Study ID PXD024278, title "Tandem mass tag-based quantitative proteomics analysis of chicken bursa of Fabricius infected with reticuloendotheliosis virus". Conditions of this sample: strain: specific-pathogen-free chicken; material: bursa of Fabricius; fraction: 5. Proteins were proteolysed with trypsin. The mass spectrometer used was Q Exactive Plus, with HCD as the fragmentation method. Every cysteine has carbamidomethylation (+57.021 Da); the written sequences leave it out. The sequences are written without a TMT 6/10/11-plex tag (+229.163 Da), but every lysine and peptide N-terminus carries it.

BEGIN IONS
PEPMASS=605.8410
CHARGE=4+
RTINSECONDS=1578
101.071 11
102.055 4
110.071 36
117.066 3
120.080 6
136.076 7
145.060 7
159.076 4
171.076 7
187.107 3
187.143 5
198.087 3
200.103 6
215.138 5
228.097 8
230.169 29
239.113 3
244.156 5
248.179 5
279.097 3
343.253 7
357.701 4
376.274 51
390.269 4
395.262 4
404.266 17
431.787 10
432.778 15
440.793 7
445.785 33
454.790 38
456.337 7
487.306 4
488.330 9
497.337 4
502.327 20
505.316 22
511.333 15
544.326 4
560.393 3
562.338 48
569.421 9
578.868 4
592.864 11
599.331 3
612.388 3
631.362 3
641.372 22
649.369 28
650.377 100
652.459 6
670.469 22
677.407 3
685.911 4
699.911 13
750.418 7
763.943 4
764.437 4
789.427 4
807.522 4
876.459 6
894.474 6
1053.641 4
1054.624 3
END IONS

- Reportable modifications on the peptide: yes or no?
  No modification to report.

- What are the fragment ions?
  376.274: y1 +K, 505.316: y2 +E, 562.338: y3 +G, 649.369: y4 +S, 750.418: y5 +T, 894.474: y7 +SG, 343.253: b1 +I, 456.337: b2 +I, 569.421: b3 +L, 670.469: b4 +T, 807.522: b5 +H, 404.266: b5^2+, 454.790: b6^2+ +T, 511.333: b7^2+ +L, 592.864: b8^2+ +Y, 650.377: b9^2+ +D, 699.911: b10^2+ +V, 763.943: b11^2+ +Q, 487.306: y2-H2O, 244.156: y2-H2O^2+, 544.326: y3-H2O, 631.362: y4-H2O, 789.427: y6-H2O, 876.459: y7-H2O, 652.459: b4-H2O, 395.262: b5-H2O^2+, 445.785: b6-H2O^2+, 502.327: b7-H2O^2+, 641.372: b9-H2O^2+, 117.066: int(SG-CO), 145.060: int(SG), 159.076: int(GT), 187.143: int(LT-CO), 215.138: int(LT), 239.113: int(TH), 279.097: int(YD), 101.071: imm(Q), 102.055: imm(E), 110.071: imm(H), 136.076: imm(Y), 230.169: whole tag

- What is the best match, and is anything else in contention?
  IILTHTLYDVQSGTSGEK (prob. 99%)

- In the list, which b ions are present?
  b1, b2, b3, b4, b5, b6, b7, b8, b9, b10 and b11.